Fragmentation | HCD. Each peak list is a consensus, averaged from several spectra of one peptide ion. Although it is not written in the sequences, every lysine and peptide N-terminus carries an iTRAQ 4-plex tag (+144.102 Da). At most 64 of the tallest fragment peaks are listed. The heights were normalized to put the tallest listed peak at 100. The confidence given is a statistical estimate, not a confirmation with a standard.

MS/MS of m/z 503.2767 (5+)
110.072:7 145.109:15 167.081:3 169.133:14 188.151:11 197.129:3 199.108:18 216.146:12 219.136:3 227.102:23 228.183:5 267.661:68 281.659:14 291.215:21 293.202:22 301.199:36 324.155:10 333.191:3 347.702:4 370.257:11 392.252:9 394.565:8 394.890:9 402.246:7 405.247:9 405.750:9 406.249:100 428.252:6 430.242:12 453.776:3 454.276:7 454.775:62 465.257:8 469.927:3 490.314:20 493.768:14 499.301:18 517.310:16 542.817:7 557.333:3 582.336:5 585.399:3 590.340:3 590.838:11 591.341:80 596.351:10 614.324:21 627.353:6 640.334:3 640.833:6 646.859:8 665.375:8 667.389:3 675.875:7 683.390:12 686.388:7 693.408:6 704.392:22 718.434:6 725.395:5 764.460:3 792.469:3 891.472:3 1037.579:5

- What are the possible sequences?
  APKPEPVPEPKEPS[Phospho]PEK, 0.99

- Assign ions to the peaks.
  145.109	whole tag
169.133	PV-28 internal
188.151	a1
197.129	PV internal
199.108	PE-28 internal
216.146	b1
227.102	PE internal
291.215	y1
293.202	b3(2+)
324.155	PEP internal
370.257	PK internal
402.246	y2-18
406.249	b5(2+)
454.775	b6(2+)
499.301	y3-18
517.310	y3
542.817	y7-98(2+)
585.399	b3
591.341	y8-98(2+)
596.351	PKPE internal
640.334	y8(2+)
683.390	y5-98
693.408	PKPEP internal
704.392	y10-98(2+)
725.395	PEPKE internal
792.469	PKPEPV internal

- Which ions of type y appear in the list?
  y1, y3 and y8.